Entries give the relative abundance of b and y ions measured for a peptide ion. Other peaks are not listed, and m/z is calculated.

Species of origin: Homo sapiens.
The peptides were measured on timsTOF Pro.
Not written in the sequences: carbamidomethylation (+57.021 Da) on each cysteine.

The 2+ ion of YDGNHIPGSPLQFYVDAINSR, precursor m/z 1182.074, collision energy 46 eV
[
[376.194 1000] (y3)
[560.315 284] (y5)
[587.221 557] (b5)
[700.305 898] (b6)
[774.410 125] (y7)
[797.358 114] (b7)
[1212.601 409] (y10)
[1422.738 875] (y12)
]

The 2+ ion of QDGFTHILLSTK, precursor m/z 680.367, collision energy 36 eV
[
[335.193 812] (y3)
[448.277 1000] (y4)
[561.361 172] (y5)
[674.445 578] (y6)
[811.504 938] (y7)
[912.551 703] (y8)
]

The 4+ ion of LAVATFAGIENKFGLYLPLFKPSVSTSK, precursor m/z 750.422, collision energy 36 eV
[
[284.197 444] (b3)
[422.225 236] (y4)
[521.293 417] (y5)
[595.843 535] (y11++)
[603.350 382] (b6)
[608.325 312] (y6)
[652.385 347] (y12++)
[705.378 1000] (y7)
[710.385 424] (b14++)
[766.927 319] (b15++)
[790.458 472] (y14++)
[818.969 243] (y15++)
[833.473 424] (y8)
[848.459 76] (b16++)
[980.541 340] (y9)
[1078.094 194] (y19++)
[1093.625 271] (y10)
[1163.146 611] (y21++)
[1190.678 271] (y11)
[1198.665 354] (y22++)
]

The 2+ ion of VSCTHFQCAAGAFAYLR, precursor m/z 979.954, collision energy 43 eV
[
[288.203 629] (y2)
[448.186 655] (b4)
[451.266 103] (y3)
[522.303 819] (y4)
[585.245 1000] (b5)
[669.372 345] (y5)
[732.313 414] (b6)
[740.409 474] (y6)
[797.430 483] (y7)
[860.372 526] (b7)
[868.468 448] (y8)
[939.505 646] (y9)
[1020.403 517] (b8)
[1091.440 328] (b9)
[1099.535 103] (y10)
[1227.594 405] (y11)
[1290.535 86] (b12)
[1374.662 328] (y12)
[1437.604 491] (b13)
]

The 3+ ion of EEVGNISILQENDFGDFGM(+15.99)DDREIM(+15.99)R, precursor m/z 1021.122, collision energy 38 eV
[
[415.182 622] (b4)
[529.225 256] (b5)
[577.750 733] (y9++)
[642.309 711] (b6)
[720.382 755] (y5)
[729.341 1000] (b7)
[810.843 611] (y13++)
[842.425 656] (b8)
[955.509 544] (b9)
[989.899 122] (y16++)
[1053.928 522] (y17++)
[1083.568 611] (b10)
[1110.470 278] (y18++)
[1154.493 878] (y9)
[1167.012 256] (y19++)
[1210.528 111] (y20++)
[1212.611 167] (b11)
[1267.070 855] (y21++)
[1352.603 244] (y23++)
[1370.606 889] (b24++)
[1402.137 789] (y24++)
]

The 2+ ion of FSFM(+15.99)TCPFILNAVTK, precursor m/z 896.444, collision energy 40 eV
[
[248.160 649] (y2)
[347.229 636] (y3)
[382.176 428] (b3)
[418.266 740] (y4)
[529.212 974] (b4)
[532.309 649] (y5)
[630.259 649] (b5)
[645.393 948] (y6)
[758.477 130] (y7)
[790.290 870] (b6)
[905.545 130] (y8)
[1002.598 727] (y9)
[1034.411 701] (b8)
[1147.495 312] (b9)
[1162.629 610] (y10)
[1260.579 338] (b10)
[1263.677 1000] (y11)
[1410.712 273] (y12)
]

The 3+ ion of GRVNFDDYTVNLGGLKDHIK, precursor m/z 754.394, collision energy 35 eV
[
[260.197 303] (y2)
[397.256 1000] (y3)
[402.685 224] (b7++)
[405.745 151] (y7++)
[427.241 448] (b4)
[434.256 267] (y8++)
[484.217 339] (b8++)
[490.798 952] (y9++)
[512.283 260] (y4)
[534.741 382] (b9++)
[547.819 467] (y10++)
[574.310 576] (b5)
[584.275 400] (b10++)
[597.354 327] (y11++)
[640.378 236] (y5)
[641.297 158] (b11++)
[647.878 303] (y12++)
[689.337 545] (b6)
[697.839 394] (b12++)
[726.349 345] (b13++)
[753.462 127] (y6)
[754.860 358] (b14++)
[804.363 891] (b7)
[810.483 121] (y7)
[811.402 321] (b15++)
[844.436 139] (y15++)
[867.505 606] (y8)
[917.970 467] (y16++)
[932.963 315] (b17++)
[967.427 491] (b8)
[980.589 255] (y9)
[1001.492 430] (b18++)
[1024.526 85] (y18++)
[1058.035 249] (b19++)
[1068.474 303] (b9)
[1094.632 170] (y10)
[1167.543 376] (b10)
[1193.700 121] (y11)
[1281.586 255] (b11)
]

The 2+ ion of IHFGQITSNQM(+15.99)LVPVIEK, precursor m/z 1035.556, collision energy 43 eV
[
[251.150 220] (b2)
[276.155 201] (y2)
[389.239 332] (y3)
[398.219 255] (b3)
[455.240 216] (b4)
[488.308 93] (y4)
[583.299 382] (b5)
[585.361 1000] (y5)
[684.429 255] (y6)
[696.383 502] (b6)
[797.430 313] (b7)
[797.513 282] (y7)
[884.462 239] (b8)
[944.549 309] (y8)
[998.505 166] (b9)
[1072.607 42] (y9)
[1126.564 100] (b10)
[1186.650 96] (y10)
[1273.599 100] (b11)
[1273.682 116] (y11)
[1374.730 282] (y12)
[1386.683 46] (b12)
[1485.752 162] (b13)
[1487.814 85] (y13)
[1582.805 131] (b14)
]

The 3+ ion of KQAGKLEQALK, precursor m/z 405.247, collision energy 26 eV
[
[257.161 814] (b2)
[260.197 343] (y2)
[331.234 599] (y3)
[385.219 599] (b4)
[442.253 157] (b8++)
[479.290 430] (y9++)
[513.314 1000] (b5)
[543.319 343] (y10++)
[588.335 349] (y5)
[626.398 174] (b6)
[701.419 151] (y6)
[883.500 233] (b8)
]

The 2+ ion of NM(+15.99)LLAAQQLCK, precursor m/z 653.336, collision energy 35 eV
[
[262.086 118] (b2)
[307.143 1000] (y2)
[375.170 108] (b3)
[420.228 708] (y3)
[559.291 472] (b5)
[630.328 123] (b6)
[818.419 318] (y7)
[886.445 461] (b8)
[931.503 441] (y8)
[999.529 256] (b9)
[1044.587 51] (y9)
[1159.560 323] (b10)
]

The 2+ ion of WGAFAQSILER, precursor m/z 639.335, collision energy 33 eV
[
[244.108 1000] (b2)
[304.162 336] (y2)
[315.145 365] (b3)
[417.246 518] (y3)
[462.214 409] (b4)
[530.330 409] (y4)
[533.251 416] (b5)
[617.362 949] (y5)
[745.420 817] (y6)
[748.341 153] (b7)
[816.457 839] (y7)
[861.425 190] (b8)
[963.526 431] (y8)
[1034.563 226] (y9)
[1091.584 503] (y10)
]

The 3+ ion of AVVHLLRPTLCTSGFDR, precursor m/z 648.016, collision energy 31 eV
[
[270.181 102] (b3)
[395.258 175] (b7++)
[407.240 222] (b4)
[421.677 64] (y7++)
[437.214 237] (y3)
[443.785 129] (b8++)
[478.219 234] (y8++)
[494.236 237] (y4)
[494.309 172] (b9++)
[520.324 254] (b5)
[550.851 304] (b10++)
[577.269 240] (y10++)
[581.268 164] (y5)
[630.866 102] (b11++)
[633.408 243] (b6)
[655.320 199] (y11++)
[681.390 272] (b12++)
[682.315 132] (y6)
[711.862 646] (y12++)
[724.906 438] (b13++)
[768.404 482] (y13++)
[826.951 99] (b15++)
[836.933 1000] (y14++)
[842.346 360] (y7)
[884.464 137] (b16++)
[886.467 324] (y15++)
[936.001 146] (y16++)
[955.430 135] (y8)
[987.610 38] (b9)
[1100.694 38] (b10)
[1153.531 249] (y10)
]